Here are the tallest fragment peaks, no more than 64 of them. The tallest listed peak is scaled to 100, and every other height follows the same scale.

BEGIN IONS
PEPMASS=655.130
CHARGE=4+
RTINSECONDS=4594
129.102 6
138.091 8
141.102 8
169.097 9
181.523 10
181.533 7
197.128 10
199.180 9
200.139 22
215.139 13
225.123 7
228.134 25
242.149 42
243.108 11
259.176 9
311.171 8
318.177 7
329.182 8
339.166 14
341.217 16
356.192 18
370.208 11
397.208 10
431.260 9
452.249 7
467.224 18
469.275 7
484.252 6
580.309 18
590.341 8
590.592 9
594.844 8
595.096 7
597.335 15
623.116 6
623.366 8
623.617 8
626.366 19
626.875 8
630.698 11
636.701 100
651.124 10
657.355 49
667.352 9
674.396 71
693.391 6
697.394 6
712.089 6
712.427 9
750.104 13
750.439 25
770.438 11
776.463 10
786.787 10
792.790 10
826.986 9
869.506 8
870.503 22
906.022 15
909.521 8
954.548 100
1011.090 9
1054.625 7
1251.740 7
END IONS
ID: GALQNIIPASTGAAKAVGKVIPELNGK [confident, 99%]
Molecular formula: C116H201N33O35
Bond coverage: 17 of 26
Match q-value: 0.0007
Precursor neutral mass: 2616.491 Da
Residues whose order the peaks leave open: G1-A2, G12-K15, A16-V17, G18-K19, P22-E23, N25-K27
Fragment matches: y1-H2O (129.102), int(PA-CO) (141.102), int(PA) (169.097), int(AK) (200.139), int(NI) (228.134), b3 (242.149), int(QN) (243.108), y3 (318.177), y6²⁺ (329.182), int(NII) (341.217), int(LQN) (356.192), b4 (370.208), y4 (431.260), b5-NH3 (467.224), int(LQNI) (469.275), b5 (484.252), b6-NH3 (580.309), y24⁴⁺ (594.844), y24⁴⁺ iso1 (595.096), b6 (597.335), y25⁴⁺ (623.116), y25⁴⁺ iso1 (623.366), y25⁴⁺ iso2 (623.617), y20³⁺ (636.701), y6 (657.355), y21³⁺ (674.396), b7-NH3 (693.391), b15²⁺ (697.394), y22³⁺ (712.089), y22³⁺ iso1 (712.427), y23³⁺ (750.104), y23³⁺ iso1 (750.439), y7 (770.438), y16²⁺ (776.463), y24³⁺ (792.790), y17²⁺ (826.986), y8 (869.506), y18²⁺ (870.503), y19²⁺ (906.022), y20²⁺ (954.548), y21²⁺ (1011.090), y10 (1054.625)

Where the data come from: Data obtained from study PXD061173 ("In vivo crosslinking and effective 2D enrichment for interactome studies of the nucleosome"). In terms of species, the sample is from Homo sapiens. The peptides come from proteins digested with trypsin. Acquisition: HCD on Orbitrap Eclipse.